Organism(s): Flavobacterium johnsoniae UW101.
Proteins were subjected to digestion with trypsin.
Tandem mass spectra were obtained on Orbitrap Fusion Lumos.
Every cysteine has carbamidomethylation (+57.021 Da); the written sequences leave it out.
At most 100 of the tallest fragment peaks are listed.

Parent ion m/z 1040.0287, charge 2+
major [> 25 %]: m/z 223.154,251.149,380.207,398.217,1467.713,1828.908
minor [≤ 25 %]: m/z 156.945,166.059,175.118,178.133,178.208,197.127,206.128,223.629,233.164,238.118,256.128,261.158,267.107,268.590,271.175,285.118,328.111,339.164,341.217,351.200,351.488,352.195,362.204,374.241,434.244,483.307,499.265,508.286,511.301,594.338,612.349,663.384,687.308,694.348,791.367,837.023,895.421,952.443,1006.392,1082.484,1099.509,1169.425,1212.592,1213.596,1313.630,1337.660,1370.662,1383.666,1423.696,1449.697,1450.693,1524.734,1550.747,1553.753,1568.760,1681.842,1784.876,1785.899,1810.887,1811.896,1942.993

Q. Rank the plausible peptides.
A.
1. HIFITPGTIFGSNGEGYIR 99%

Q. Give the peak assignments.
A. a2 at 223.154; y14 at 1467.713; b2 at 251.149; b3-H2O at 380.207; b3 at 398.217; y17 at 1828.908; y15 at 1568.760; y4 at 508.286; y16 at 1681.842; y14-NH3 at 1450.693; y10 at 1099.509; b4 at 511.301; y1 at 175.118; y9 at 952.443; y13 at 1370.662; int(IF) at 261.158; b5-H2O at 594.338; y6 at 694.348; y14-H2O at 1449.697; a4 at 483.307; y15-H2O at 1550.747; int(IF-CO) at 233.164; y11 13C at 1213.596; y11 at 1212.592; y17-NH3 at 1811.896; b5 at 612.349; y8 at 895.421; y7-NH3 at 791.367; y10-NH3 at 1082.484; int(TPG) at 256.128; int(FIT) at 362.204; int(TPG-H2O) at 238.118; y12 at 1313.630; y2-NH3 at 271.175; int(IFI) at 374.241; y17-H2O at 1810.887; b15-H2O at 1553.753